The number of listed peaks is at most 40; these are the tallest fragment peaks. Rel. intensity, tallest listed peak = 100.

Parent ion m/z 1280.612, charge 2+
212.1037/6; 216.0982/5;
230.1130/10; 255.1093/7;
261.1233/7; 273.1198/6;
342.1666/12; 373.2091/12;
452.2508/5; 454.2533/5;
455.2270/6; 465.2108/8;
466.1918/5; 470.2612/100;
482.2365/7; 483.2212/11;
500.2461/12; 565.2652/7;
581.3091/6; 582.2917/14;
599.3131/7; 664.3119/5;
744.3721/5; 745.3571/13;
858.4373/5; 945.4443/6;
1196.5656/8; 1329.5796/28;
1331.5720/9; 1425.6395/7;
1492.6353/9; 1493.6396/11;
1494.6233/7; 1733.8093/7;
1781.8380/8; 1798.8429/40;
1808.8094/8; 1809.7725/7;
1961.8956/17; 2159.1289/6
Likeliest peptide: GNTQVVYPYLTESYSSSVDPPEK (strong, 90%)
Modified residues: none | Intensity explained: 65% | Bond coverage: 8 of 22 | Stretches of unproven order: G1-T3, Q4-V5, P8-L10, T11-Y14, S15-D19, P21-K23
Marked peaks: 373.21 (y3), 470.26 (y4), 945.44 (y9), 1425.64 (y13), 1798.84 (y16), 1961.90 (y17), 273.12 (b3), 500.25 (b5), 599.31 (b6), 452.25 (y4-18), 255.11 (b3-18), 482.24 (b5-18), 483.22 (b5-17), 581.31 (b6-18), 582.29 (b6-17), 744.37 (b7-18), 745.36 (b7-17), 212.10 (TQ-18 internal), 216.10 (NT internal), 230.11 (TQ internal), 261.12 (YP internal)

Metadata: Proteolytic enzyme: trypsin. MS2 fragmentation method: HCD.